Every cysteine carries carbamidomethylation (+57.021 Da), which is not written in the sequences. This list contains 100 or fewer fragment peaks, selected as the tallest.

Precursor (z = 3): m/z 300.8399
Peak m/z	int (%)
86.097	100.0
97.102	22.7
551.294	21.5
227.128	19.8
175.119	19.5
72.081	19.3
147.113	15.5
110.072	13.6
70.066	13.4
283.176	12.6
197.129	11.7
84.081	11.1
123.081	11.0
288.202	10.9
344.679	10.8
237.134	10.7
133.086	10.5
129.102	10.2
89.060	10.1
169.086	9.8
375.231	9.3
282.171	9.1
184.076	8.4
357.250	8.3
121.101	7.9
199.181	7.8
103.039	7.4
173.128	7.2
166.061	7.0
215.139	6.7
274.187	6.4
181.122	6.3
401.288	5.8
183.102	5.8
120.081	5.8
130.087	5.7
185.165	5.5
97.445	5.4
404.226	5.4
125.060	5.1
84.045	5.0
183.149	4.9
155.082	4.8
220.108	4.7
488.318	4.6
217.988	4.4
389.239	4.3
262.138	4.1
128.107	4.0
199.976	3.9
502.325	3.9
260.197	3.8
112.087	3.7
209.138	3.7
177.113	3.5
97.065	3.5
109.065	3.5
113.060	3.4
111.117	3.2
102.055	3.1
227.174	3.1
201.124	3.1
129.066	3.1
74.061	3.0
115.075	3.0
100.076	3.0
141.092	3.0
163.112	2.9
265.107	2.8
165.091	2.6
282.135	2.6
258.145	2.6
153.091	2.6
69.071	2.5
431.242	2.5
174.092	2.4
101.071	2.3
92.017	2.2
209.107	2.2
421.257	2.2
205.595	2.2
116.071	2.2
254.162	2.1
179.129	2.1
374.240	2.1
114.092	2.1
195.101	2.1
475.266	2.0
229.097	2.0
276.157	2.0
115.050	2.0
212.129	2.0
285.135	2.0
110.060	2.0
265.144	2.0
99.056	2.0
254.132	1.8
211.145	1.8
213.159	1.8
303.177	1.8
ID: LVHFTQR
ID confidence: 0.98
Molecular formula: C41H65N13O10
Theoretical neutral mass: 899.4977 Da
Bonds covered: 5 of 6
Protein match: Teneurin-2 (Tenm2, Q9WTS5)
Protein positions: 2412-2418
Organism: Mus musculus
Marked peaks:
imm. V: 72.081
imm. T: 74.061
imm. Q-NH3: 84.045
imm. L/I: 86.097
imm. Q: 101.071
imm. H: 110.072
imm. R-NH3: 112.087
imm. F: 120.081
y(1): 175.119
a(2): 185.165
b(2): 213.159
y(2): 303.177
y(5)^2+: 344.679
y(3): 404.226
y(4): 551.294

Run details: organism=Mus musculus. Recorded for this sample: material: whole brain lysate immunoprecipitate; treatment: anti-Gαo IP, GDP; dose: 100 µM nucleotide; extract: gel plug in-gel tryptic digest. The digestion used trypsin. Precursors were fragmented using HCD; instrument: Q Exactive Plus.